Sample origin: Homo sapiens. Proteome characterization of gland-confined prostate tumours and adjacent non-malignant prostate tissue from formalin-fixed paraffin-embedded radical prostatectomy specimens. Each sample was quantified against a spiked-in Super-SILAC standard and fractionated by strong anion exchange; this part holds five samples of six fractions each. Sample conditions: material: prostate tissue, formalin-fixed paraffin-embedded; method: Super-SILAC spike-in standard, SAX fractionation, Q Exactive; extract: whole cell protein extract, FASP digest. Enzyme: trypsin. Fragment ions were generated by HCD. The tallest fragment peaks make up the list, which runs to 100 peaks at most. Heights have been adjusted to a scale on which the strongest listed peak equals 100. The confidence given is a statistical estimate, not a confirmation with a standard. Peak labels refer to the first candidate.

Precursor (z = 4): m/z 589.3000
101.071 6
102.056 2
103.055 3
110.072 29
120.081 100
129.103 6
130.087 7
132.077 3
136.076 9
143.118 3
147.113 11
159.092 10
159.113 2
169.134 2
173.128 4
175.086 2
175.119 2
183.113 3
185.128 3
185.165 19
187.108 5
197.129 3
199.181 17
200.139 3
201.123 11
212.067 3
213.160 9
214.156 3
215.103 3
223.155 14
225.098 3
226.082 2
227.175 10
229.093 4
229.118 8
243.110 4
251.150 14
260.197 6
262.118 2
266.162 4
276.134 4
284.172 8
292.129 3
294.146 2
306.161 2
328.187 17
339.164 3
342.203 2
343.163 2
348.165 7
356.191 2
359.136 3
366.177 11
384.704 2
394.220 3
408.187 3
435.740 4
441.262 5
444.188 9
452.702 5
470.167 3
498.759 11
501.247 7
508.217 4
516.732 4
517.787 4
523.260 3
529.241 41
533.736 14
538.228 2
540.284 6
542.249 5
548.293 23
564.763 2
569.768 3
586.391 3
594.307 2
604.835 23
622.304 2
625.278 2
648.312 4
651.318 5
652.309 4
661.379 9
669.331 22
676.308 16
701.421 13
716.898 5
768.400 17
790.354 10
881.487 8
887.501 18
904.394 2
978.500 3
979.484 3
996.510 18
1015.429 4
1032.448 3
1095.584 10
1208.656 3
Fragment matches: y(1) = 147.113; y(2) = 284.172; y(4) = 540.284; y(5) = 669.331; y(6) = 768.400; y(6)(2+) = 384.704; y(7) = 881.487; y(8) = 996.510; y(8)(2+) = 498.759; y(9) = 1095.584; y(9)(2+) = 548.293; y(10) = 1208.656; y(10)(2+) = 604.835; y(11)(2+) = 661.379; b(2) = 251.150; b(3) = 366.177; b(4) = 529.241; b(5) = 676.308; b(6) = 790.354; b(7) = 904.394; b(7)(2+) = 452.702; b(8) = 1032.448; b(8)(2+) = 516.732; y(1)-H2O = 129.103; y(1)-NH3 = 130.087; y(2)-H2O = 266.162; y(3)-H2O = 394.220; y(4)-NH3 = 523.260; y(5)-H2O = 651.318; y(5)-NH3 = 652.309; y(8)-H2O = 978.500; y(8)-NH3 = 979.484; y(12)-NH3(2+) = 716.898; b(3)-H2O = 348.165; b(7)-NH3(2+) = 444.188; b(8)-NH3 = 1015.429; b(8)-NH3(2+) = 508.217; b(9)-NH3(2+) = 564.763; a(2) = 223.155; a(4) = 501.247; a(5) = 648.312; internal-IV-CO = 185.165; internal-VD-CO = 187.108; internal-II-CO = 199.181; internal-ID-CO = 201.123; internal-IV = 213.160; internal-VD = 215.103; internal-II = 227.175; internal-NN = 229.093; internal-ID = 229.118; internal-NQ = 243.110; internal-FN = 262.118; internal-IVD = 328.187; internal-LVE = 342.203; internal-NQI = 356.191; immonium Q = 101.071; immonium E = 102.056; immonium H = 110.072; immonium F = 120.081; immonium Y = 136.076
Possible identities:
1) HIDYFNNQIIVDLVEQQHK as its M+1 isotope - fairly confident, 85%
Elemental formula: C106H161N29O32; Protein: Unconventional myosin-Id (MYO1D, O94832); Measured neutral mass: 2353.171 Da (M+1 peak); Residues whose order the peaks leave open: H1-I2